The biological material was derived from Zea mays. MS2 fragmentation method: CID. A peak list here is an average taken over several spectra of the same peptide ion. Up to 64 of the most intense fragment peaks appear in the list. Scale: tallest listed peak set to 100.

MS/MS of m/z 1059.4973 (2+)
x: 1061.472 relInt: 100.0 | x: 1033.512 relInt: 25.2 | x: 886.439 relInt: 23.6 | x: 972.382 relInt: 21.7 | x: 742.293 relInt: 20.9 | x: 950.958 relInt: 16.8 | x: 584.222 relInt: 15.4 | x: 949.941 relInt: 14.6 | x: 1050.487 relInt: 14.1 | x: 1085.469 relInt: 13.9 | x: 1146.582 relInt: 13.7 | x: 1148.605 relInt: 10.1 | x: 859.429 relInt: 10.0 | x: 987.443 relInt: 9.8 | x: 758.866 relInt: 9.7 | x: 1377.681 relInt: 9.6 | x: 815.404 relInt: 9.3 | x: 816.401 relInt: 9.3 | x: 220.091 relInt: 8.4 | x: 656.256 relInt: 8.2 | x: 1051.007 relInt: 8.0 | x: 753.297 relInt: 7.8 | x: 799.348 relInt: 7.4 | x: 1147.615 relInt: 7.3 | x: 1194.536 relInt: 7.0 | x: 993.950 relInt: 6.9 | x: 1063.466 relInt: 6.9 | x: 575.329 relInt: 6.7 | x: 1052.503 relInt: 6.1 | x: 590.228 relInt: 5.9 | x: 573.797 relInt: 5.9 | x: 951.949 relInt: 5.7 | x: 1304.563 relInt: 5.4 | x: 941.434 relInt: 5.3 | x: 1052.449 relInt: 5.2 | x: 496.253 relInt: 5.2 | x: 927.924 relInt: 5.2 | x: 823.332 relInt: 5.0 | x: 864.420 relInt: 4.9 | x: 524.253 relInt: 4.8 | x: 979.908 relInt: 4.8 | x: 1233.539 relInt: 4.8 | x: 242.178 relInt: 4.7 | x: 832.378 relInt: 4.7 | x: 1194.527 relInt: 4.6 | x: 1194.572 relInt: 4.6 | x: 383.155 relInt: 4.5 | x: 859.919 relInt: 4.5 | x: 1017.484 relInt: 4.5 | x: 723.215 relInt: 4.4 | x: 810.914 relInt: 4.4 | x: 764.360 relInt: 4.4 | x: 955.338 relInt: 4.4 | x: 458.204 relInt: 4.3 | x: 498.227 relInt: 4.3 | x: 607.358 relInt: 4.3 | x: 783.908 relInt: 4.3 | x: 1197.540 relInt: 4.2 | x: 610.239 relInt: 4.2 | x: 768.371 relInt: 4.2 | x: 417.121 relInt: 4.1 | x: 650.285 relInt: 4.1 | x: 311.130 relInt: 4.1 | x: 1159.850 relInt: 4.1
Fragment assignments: y(2) 220.091 | y(3) 383.155 | y(5) 584.222 | y(7) 742.293 | y(9) 972.382 | y(10) 1085.469 | b(2) 242.178 | b(7) 815.404 | b(8) 886.439 | b(9) 1033.512 | b(10) 1146.582 | b(10)^2 573.797 | b(17)^2 949.941 | y(9)-NH3 955.338 | b(14)-H2O^2 758.866 | b(16)-H2O^2 859.429 | b(16)-NH3^2 859.919 | b(17)-NH3^2 941.434 | precursor-H2O^2 1050.487 | b(7) isotope 816.401
Candidate peptides:
- KLTDDEIAFITESASNYSN (prob. 0.99)
Elemental formula: C91H140N22O36; Calculated mass: 2116.9801 Da; Intensity explained: 40%; Cleavages seen: 9 of 18